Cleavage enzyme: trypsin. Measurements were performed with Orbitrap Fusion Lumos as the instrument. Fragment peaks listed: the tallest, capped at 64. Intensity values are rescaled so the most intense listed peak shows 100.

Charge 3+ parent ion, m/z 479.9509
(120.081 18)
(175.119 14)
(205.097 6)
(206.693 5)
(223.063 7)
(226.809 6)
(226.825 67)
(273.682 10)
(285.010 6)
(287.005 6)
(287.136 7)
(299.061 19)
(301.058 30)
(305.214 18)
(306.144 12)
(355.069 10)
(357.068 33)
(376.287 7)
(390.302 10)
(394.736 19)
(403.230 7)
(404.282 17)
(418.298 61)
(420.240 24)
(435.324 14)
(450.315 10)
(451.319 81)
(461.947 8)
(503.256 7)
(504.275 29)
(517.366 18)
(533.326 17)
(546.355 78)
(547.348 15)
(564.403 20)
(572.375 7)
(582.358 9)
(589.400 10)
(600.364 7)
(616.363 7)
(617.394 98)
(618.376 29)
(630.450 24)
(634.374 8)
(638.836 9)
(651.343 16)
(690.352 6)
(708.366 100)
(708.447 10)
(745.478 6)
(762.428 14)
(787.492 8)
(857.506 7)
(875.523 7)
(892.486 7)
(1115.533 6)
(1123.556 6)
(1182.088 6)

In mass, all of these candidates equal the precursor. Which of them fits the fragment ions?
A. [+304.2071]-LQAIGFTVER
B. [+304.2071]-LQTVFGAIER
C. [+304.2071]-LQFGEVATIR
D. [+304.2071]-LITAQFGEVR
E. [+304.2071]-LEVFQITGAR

Answer: A
For the b and y ions, the match counts are 10 for A, 4 for B, 4 for C, 3 for D and 3 for E.

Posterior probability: 0.99
Peaks accounted for: 175.119 is y1 +R, 403.230 is y3 +VE, 504.275 is y4 +T, 651.343 is y5 +F, 708.366 is y6 +G, 892.486 is y8 +AI, 418.298 is b1 +[+304.2071]-L, 546.355 is b2 +Q, 617.394 is b3 +A, 787.492 is b5 +IG, 287.136 is y2-NH3, 690.352 is y6-H2O, 600.364 is b3-NH3, 390.302 is a1, 589.400 is a3, 205.097 is int GF, 306.144 is int GFT, 120.081 is imm. F, 305.214 is intact tag